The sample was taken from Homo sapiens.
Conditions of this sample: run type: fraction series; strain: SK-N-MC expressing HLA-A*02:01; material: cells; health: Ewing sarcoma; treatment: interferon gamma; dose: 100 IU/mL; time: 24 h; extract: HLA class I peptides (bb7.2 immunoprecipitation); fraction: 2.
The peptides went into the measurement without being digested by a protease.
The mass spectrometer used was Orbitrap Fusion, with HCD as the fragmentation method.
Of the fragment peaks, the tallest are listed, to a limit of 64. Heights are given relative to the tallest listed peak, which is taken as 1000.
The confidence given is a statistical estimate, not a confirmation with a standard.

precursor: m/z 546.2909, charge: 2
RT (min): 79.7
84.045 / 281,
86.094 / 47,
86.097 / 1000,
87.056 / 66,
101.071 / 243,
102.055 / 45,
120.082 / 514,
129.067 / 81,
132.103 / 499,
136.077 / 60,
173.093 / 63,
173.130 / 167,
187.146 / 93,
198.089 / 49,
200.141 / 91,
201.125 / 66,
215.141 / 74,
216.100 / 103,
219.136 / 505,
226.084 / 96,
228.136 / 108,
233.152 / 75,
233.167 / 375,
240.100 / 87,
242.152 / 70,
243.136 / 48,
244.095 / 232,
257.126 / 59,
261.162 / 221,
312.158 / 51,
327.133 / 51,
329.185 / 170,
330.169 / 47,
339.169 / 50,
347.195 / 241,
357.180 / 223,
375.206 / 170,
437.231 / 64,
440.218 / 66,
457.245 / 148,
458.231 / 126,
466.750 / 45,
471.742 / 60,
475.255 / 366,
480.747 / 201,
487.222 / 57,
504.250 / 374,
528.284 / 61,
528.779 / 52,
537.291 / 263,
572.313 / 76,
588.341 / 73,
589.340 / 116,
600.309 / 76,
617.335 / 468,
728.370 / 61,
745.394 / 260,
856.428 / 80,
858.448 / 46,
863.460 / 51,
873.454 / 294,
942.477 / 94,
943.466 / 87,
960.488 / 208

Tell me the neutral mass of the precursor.
That works out to 1090.567 Da: (m/z − 1.00728) × 2.

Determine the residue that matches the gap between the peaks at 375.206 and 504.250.
gap=129.044; residue=glutamate (E); residue mass=129.043

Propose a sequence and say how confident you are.
FLNEIQQSI
Match confidence: 0.99

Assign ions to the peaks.
84.045 Imm-E-18; 86.097 Imm-L/I; 87.056 Imm-N; 101.071 Imm-Q; 102.055 Imm-E; 120.082 Imm-F; 132.103 y1; 198.089 internal-QS-18; 200.141 internal-LN-28; 201.125 y2-18; 215.141 internal-EI-28; 216.100 internal-QS; 219.136 y2; 226.084 internal-NE-18; 228.136 internal-LN; 233.167 a2; 242.152 internal-IQ; 243.136 internal-EI; 244.095 internal-NE; 257.126 internal-QQ; 261.162 b2; 329.185 y3-18; 330.169 y3-17; 339.169 internal-LNE-18; 347.195 y3; 357.180 internal-LNE; 375.206 b3; 457.245 y4-18; 458.231 y4-17; 475.255 y4; 487.222 b4-17; 504.250 b4; 537.291 precursor-18(2+); 588.341 y5; 589.340 a5; 600.309 b5-17; 617.335 b5; 728.370 b6-17; 745.394 b6; 856.428 b7-17; 873.454 b7; 942.477 b8-18; 943.466 b8-17; 960.488 b8